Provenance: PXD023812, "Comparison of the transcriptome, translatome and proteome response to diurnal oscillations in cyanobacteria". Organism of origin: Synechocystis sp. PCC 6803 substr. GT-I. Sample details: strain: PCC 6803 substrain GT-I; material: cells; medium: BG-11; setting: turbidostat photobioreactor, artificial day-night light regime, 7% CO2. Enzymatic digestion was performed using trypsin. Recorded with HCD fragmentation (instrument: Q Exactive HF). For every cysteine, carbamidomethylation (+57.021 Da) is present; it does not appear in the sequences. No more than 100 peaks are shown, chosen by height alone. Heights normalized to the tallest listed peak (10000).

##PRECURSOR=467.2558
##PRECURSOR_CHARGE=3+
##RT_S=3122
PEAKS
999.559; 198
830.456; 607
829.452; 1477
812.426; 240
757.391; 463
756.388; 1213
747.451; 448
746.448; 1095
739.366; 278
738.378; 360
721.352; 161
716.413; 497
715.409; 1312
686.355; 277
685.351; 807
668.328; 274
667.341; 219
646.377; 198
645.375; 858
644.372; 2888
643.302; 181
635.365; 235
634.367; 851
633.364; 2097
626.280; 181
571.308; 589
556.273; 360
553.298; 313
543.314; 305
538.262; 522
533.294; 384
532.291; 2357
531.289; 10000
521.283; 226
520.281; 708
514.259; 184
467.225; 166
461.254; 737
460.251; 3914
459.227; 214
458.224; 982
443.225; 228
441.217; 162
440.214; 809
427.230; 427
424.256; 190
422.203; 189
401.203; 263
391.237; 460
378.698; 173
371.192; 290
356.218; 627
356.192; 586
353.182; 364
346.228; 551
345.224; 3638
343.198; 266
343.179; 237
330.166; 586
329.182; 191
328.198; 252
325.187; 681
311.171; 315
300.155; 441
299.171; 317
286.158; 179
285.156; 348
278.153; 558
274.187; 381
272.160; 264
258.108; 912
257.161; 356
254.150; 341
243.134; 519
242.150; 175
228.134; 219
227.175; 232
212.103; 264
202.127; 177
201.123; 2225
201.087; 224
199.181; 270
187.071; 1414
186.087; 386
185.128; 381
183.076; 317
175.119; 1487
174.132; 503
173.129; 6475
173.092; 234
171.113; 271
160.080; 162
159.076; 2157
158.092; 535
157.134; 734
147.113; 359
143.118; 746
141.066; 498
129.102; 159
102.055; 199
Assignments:
102.055  immonium E
143.118  int(GI-28)
157.134  int(AL-28)
158.092  y1-17
171.113  int(GI)
173.092  int(EA-28)
173.129  a2
174.132  a2+i
175.119  y1
183.076  int(EA-18)
185.128  int(AL)
186.087  int(NA)
201.087  int(EA)
201.123  b2
202.127  b2+i
228.134  int(IN)
242.150  int(AGI)
243.134  int(LE)
257.161  y2-17
258.108  int(EAG)
274.187  y2
285.156  int(GIN)
299.171  int(INA)
328.198  y3-17
330.166  b3
345.224  y3
346.228  y3+i
356.192  int(AGIN)
371.192  int(LEAG)
401.203  b4
440.214  b5-18
441.217  b5-18+i
443.225  y4-17
458.224  b5
459.227  b5+i
460.251  y4
461.254  y4+i
514.259  y5-17
531.289  y5
532.291  y5+i
533.294  y5+2i
543.314  a6
553.298  b6-18
571.308  b6
644.372  y6
645.375  y6+i
646.377  y6+2i
667.341  b7-18
668.328  b7-17
685.351  b7
686.355  b7+i
715.409  y7
716.413  y7+i
738.378  b8-18
739.366  b8-17
756.388  b8
757.391  b8+i
812.426  y8-17
829.452  y8
830.456  y8+i
999.559  y10
Likeliest peptide: SLEAGINALADAVR (confidence 99%)
Mods: none; Formula: C59H102N18O21; Precursor error: -0.8 ppm; Share of listed intensity explained: 76%; Bonds covered: 12 of 13; From protein: Chaperonin GroEL 2 (groEL2, P22034); Protein positions: 14-27; Species: Synechocystis sp.; Observed mass: 1398.746 Da; Order taken from the database: S1-L2
Likely also present: DAILELMK, 2+, precursor 466.76. Ions: y1 147.113, b2 187.071, y2 278.153, b3 300.155, y3 391.237, y4 520.281, y5 633.364, y6 746.448